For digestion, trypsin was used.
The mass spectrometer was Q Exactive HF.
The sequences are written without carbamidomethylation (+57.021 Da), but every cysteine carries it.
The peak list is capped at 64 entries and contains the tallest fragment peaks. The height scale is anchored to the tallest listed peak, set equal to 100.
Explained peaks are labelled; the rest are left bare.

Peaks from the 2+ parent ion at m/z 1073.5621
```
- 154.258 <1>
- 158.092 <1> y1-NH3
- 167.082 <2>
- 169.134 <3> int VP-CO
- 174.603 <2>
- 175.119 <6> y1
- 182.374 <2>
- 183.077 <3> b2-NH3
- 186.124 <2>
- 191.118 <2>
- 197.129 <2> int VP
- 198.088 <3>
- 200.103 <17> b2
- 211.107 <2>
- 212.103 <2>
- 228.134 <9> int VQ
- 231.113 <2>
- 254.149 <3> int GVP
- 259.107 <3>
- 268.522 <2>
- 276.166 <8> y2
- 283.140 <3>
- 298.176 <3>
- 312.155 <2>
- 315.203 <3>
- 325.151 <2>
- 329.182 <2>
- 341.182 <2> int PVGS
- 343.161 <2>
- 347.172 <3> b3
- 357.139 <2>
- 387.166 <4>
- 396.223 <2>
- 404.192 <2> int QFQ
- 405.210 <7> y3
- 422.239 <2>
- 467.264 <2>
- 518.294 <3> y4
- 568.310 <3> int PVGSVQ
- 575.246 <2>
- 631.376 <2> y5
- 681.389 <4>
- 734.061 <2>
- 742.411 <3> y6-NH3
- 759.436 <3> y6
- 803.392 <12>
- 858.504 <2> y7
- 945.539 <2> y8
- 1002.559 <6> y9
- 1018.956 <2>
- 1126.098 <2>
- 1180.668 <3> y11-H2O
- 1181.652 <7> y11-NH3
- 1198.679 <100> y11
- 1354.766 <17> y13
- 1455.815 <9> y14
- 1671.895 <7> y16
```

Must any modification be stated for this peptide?
No, nothing to report.

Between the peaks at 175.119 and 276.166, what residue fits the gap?
Gap 101.047: threonine (T), residue mass 101.048.

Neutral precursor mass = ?
The value is 2145.110 Da, the product of (m/z − 1.00728) and 2.

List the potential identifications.
AQFQSETGVPVGSVQLIETR (high)

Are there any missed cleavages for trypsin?
None were missed.

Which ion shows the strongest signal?
m/z: 1198.679 | Ion: y11 | Description: the last 11 residues (PVGSVQLIETR), charge 1+

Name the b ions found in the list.
b2 and b3.

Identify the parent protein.
Gamma-glutamyl phosphate reductase (PRO2, P54885), residues 167 to 186.